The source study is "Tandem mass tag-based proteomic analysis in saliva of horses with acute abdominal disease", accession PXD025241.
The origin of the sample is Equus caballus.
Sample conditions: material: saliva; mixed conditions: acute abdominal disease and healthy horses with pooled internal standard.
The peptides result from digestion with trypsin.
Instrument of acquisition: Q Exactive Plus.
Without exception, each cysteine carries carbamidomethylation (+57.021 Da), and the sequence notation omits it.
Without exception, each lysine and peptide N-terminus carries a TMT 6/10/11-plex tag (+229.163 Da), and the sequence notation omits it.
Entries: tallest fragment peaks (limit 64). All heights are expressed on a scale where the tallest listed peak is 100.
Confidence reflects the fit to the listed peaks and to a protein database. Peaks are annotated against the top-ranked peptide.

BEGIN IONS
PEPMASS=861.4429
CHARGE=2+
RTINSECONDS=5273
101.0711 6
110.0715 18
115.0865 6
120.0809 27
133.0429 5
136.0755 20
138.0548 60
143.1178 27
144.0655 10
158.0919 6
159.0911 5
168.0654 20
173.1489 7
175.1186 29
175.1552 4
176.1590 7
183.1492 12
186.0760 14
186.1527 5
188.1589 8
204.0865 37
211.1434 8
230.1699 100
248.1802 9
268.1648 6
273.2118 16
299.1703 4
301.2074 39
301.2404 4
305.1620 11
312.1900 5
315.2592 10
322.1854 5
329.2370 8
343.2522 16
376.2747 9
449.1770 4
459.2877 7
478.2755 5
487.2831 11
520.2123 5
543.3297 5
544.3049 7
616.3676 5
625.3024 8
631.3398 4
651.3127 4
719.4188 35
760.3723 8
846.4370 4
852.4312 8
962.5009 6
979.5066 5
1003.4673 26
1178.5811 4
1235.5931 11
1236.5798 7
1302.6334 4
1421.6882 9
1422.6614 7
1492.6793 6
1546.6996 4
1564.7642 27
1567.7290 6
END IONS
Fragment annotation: 175.1186 = y1, 322.1854 = y2, 478.2755 = y4, 719.4188 = y6, 962.5009 = y8, 1178.5811 = y10, 1235.5931 = y11, 1421.6882 = y12, 301.2074 = b1, 487.2831 = b2, 544.3049 = b3, 631.3398 = b4, 760.3723 = b5, 1003.4673 = b7, 158.0919 = y1-NH3, 305.1620 = y2-NH3, 273.2118 = a1, 459.2877 = a2, 852.4312 = prec-H2O²⁺, 299.1703 = internal LQG, 101.0711 = Imm-Q, 120.0809 = Imm-F, 159.0911 = Imm-W, 230.1699 = tag ion
Suggested sequence: AWGSEQDLQGVFR, probability 0.99
Modified residues: only the fixed ones
Elemental formula: C74[13C]4H117N20[15N]O23
Theoretical neutral mass: 1720.8736 Da
Mass error: -1.4 ppm
Matched intensity: 47%
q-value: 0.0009
Protein match: Calmodulin like 5 (CALML5, A0A9L0RU14)
Location: 132-144
Protein's organism: Equus caballus
Measured neutral mass: 1720.871 Da